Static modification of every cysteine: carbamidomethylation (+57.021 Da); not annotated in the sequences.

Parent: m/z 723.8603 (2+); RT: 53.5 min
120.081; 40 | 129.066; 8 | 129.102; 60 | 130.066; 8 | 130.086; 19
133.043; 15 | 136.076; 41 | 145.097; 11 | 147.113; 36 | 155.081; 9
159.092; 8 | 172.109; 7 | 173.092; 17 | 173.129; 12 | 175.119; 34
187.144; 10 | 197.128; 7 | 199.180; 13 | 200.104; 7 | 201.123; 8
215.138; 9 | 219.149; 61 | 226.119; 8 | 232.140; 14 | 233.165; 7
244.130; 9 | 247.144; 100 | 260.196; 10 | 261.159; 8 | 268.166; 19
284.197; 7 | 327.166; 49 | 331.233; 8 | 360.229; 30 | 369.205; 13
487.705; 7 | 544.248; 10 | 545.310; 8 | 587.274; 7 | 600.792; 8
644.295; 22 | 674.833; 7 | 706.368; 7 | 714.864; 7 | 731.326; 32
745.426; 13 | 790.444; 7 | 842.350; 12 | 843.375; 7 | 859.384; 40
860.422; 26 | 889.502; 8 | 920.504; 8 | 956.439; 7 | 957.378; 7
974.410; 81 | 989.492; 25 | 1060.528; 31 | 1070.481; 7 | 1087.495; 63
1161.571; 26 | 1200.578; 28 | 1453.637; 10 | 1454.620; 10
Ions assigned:
| m/z | ion |
|---|---|
| 120.081 | imm. F |
| 175.119 | y1 |
| 219.149 | a2 |
| 232.140 | y2 |
| 233.165 | internal FI-28 |
| 247.144 | b2 |
| 261.159 | internal FI |
| 360.229 | b3 |
| 487.705 | y9^2 |
| 544.248 | y10^2 |
| 587.274 | y5 |
| 600.792 | y11^2 |
| 644.295 | y6 |
| 731.326 | y7 |
| 842.350 | y8-17 |
| 859.384 | y8 |
| 957.378 | y9-17 |
| 974.410 | y9 |
| 1087.495 | y10 |
| 1200.578 | y11 |
Peptide matches:
* VFIIDQSGSMHGR - 99%
Molecular formula: C62H99N19O19S | Precursor error: -1.7 ppm | Intensity explained: 49% | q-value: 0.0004 | Taxon: Dicentrarchus labrax

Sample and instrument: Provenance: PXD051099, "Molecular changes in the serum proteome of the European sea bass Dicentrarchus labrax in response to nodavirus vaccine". The sample was obtained from Dicentrarchus labrax. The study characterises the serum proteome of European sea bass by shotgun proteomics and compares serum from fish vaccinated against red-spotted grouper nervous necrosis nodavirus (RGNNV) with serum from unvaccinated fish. Sample details: material: blood serum. Digestion protease: trypsin. The mass spectrometer used for acquisition was Orbitrap Exploris 480.